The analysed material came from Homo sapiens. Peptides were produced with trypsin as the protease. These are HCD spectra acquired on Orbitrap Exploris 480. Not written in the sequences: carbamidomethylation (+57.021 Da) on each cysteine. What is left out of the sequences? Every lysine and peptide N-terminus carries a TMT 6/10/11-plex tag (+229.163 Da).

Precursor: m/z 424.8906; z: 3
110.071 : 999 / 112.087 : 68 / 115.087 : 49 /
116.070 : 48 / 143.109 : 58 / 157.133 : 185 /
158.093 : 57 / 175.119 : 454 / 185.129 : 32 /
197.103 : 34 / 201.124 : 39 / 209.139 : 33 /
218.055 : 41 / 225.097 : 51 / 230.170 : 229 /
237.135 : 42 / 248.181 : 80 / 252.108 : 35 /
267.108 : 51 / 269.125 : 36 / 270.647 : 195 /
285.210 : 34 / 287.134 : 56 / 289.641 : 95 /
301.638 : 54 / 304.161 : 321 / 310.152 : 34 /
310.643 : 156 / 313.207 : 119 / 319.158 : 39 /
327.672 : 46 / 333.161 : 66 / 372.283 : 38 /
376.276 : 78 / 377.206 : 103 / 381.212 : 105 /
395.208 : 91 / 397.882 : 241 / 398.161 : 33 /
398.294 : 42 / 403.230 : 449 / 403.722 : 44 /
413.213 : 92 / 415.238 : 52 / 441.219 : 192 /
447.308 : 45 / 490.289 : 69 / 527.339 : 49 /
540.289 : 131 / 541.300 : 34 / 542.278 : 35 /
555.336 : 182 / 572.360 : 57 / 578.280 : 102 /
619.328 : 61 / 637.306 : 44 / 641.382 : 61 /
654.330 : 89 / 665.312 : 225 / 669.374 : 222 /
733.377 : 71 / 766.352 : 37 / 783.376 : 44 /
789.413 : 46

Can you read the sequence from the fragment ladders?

Precursor at m/z 424.8906 and 3+, hence neutral mass 1271.650 Da.

y series from the C-terminal end, starting value H2O + H+ (19.018):
y1 175.119: +156.101 = R
y2 304.161: +129.042 = E
y3 403.230: +99.069 = V
y4 540.289: +137.059 = H
y5 654.330: +114.041 = N
y6 783.376: +129.046 = E
Delta mass, final y ion to intact peptide (MH+): 489.28 = a gap that may be L/I + M(+15.99), or P + Y, after taking off the terminal +229.16 (this step gives no order)

b ions: N-terminus first, starting mass one proton (1.007):
b1 377.206: +376.199 = M(+15.99) with the terminal +229.16
b2 490.289: +113.083 = L/I
b3 619.328: +129.039 = E
b4 733.377: +114.049 = N

It matches M[Oxidation]LENHVER, which is 1271.650 Da by calculation. The mass differences alone cannot distinguish L from I.

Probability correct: 99%
Annotation:
110.071  Imm-H
112.087  Imm-R-NH3
158.093  y1-NH3
175.119  y1
209.139  internal HV-CO
230.170  cleaved tag
237.135  internal HV
252.108  internal NH
270.647  y4^2
287.134  y2-NH3
304.161  y2
319.158  y5-NH3^2
327.672  y5^2
377.206  b1
403.230  y3
490.289  b2
540.289  y4
555.336  b3-CH4SO
619.328  b3
637.306  y5-NH3
654.330  y5
669.374  b4-CH4SO
733.377  b4
766.352  y6-NH3
783.376  y6